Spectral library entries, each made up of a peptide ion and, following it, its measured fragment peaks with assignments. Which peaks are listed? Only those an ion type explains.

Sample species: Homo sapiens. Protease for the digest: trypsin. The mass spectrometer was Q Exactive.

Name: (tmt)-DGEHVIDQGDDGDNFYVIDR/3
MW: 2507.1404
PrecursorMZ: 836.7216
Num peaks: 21
110.0709 90 imm. H
120.0801 12 imm. F
136.0748 9 imm. Y
158.0916 7 y1-NH3
175.1183 48 y1
229.1172 8 internal ID
230.1696 13 whole tag
290.1444 10 y2
334.6622 88 b4²⁺
384.1959 19 b5²⁺
498.2523 9 b7²⁺
502.2984 10 y4
503.2640 25 a3
531.2589 100 b3
640.3231 24 a4
665.3596 11 y5
668.3167 55 b4
767.3859 11 b5
926.4706 20 y7
995.4960 9 b7
1098.5118 17 y9
Chance of being right: 99%